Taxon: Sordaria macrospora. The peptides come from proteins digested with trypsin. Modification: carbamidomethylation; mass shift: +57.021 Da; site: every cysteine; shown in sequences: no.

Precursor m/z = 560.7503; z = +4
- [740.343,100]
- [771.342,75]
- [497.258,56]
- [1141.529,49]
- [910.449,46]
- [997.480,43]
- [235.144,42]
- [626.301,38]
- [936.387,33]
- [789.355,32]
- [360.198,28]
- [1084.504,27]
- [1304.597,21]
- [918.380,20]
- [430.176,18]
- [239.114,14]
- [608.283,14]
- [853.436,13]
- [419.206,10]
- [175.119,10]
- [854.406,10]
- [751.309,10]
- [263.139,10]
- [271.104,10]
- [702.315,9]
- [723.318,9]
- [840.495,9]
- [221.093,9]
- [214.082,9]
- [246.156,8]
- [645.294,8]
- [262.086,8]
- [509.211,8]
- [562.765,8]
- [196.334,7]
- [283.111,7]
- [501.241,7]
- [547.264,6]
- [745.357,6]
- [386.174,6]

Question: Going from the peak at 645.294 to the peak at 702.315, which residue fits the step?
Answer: Taking the difference yields 57.021, in agreement with glycine (G), residue mass 57.021.

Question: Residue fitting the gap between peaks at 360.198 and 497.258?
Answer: Gap 137.060: histidine (H), residue mass 137.059.

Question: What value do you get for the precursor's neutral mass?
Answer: Subtract 1.00728 from the m/z and multiply the result by 4: 2238.972 Da.

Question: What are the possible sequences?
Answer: YVTHGSGSM[Oxidation]YGSSGINEHNAR
Estimated confidence: 0.99

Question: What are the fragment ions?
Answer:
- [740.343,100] y6
- [771.342,75] b8-H2O
- [497.258,56] y4
- [1141.529,49] y11
- [910.449,46] y8
- [997.480,43] y9
- [235.144,42] a2
- [626.301,38] y5
- [936.387,33] b9
- [789.355,32] b8
- [360.198,28] y3
- [1084.504,27] y10
- [1304.597,21] y12
- [918.380,20] b9-H2O
- [430.176,18] none
- [239.114,14] TH internal
- [608.283,14] y5-H2O
- [853.436,13] y7
- [419.206,10] none
- [175.119,10] y1
- [854.406,10] none
- [751.309,10] none
- [263.139,10] b2
- [271.104,10] none
- [702.315,9] b7
- [723.318,9] y6-NH3
- [840.495,9] none
- [221.093,9] YG internal
- [214.082,9] none
- [246.156,8] y2
- [645.294,8] b6
- [262.086,8] none
- [509.211,8] none
- [562.765,8] none
- [196.334,7] none
- [283.111,7] none
- [501.241,7] b4
- [547.264,6] none
- [745.357,6] none
- [386.174,6] b8-H2O++

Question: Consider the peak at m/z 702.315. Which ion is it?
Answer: m/z 702.315 is due to b7, that is, the first 7 residues (YVTHGSG), charge 1+.

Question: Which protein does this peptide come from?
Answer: Protein arginine N-methyltransferase (SMACR_02353, A0A8S8ZTB2), residues 649 to 669.